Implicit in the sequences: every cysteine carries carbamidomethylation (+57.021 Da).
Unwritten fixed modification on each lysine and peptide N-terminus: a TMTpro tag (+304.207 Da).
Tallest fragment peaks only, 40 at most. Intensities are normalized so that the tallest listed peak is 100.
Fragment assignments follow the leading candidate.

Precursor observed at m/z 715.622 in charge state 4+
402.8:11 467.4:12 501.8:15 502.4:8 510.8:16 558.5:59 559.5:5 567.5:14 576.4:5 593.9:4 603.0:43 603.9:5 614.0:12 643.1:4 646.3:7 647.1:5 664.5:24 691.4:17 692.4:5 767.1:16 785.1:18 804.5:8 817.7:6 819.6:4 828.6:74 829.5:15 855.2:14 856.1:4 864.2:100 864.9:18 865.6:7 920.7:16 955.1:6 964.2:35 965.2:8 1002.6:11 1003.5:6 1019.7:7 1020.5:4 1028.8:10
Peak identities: 864.2 = y16++, 828.6 = y15++, 558.5 = b3-H2O, 603.0 = b9++, 964.2 = y18++, 664.5 = y12++, 785.1 = y14++, 691.4 = b4, 510.8 = b7++, 767.1 = b12++, 920.7 = y17++, 855.2 = y16-H2O++, 567.5 = b8++, 467.4 = b6++ or y4-NH3, 614.0 = y11++ or y17+++, 1002.6 = b7-H2O, 402.8 = b5++, 1028.8 = y19++, 804.5 = b5, 1019.7 = y19-H2O++, 817.7 = b13++, 955.1 = y18-H2O++, 1003.5 = b7-H2O isotope, 576.4 = b3, 692.4 = b4 isotope, 559.5 = b3-H2O isotope, 819.6 = y15-H2O++, 643.1 = y18+++
Ranked matches:
1. TAVDLESLASQLTADLQEVSGDHR 0.90
Formula: C114[13C]7H200N32[15N]2O45 | Monoisotopic mass: 2858.4582 Da | Intensity explained: 85% | Cleavages seen: 10 of 23 | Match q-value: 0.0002 | Source protein: Retinol-binding protein 3 (RBP3, P10745) | Protein's organism: Homo sapiens | Measured neutral mass: 2858.459 Da

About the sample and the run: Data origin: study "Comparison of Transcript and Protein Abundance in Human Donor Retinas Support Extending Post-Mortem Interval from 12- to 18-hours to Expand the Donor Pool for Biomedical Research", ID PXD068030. In terms of species, the sample is from Homo sapiens. Sample details: material: retina (macular punch inferior to fovea); mixed in multiplex: post-mortem interval 12 h and 18 h, 7 donors; fraction: high pH fraction 27% acetonitrile. The proteins were cleaved with trypsin. The measurements used Orbitrap Eclipse as the mass spectrometer and CID for fragmentation. Fragments were measured at unit resolution, so match them within 0.5 m/z.